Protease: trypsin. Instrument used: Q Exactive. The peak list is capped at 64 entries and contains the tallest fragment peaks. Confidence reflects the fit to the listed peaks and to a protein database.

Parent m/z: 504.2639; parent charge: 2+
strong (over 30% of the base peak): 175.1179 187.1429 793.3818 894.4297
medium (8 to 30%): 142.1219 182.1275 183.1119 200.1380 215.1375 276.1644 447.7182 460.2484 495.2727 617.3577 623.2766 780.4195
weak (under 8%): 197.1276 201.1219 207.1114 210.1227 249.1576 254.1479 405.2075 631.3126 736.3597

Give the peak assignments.
y1 175.1179
y4 460.2484
y5 623.2766
y6 736.3597
y7 793.3818
y8 894.4297
y8²⁺ 447.7182
b2 215.1375
b2-H2O 197.1276
b3-H2O 254.1479
a2 187.1429

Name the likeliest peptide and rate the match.
ITGLM[Dioxidation]GVER (90%)

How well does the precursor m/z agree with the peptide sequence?
Error in ppm: +1.5 (calculated m/z 504.2631).

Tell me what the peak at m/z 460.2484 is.
m/z 460.2484 is due to y4, that is, the last 4 residues (GVER), charge 1+.

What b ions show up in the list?
b2.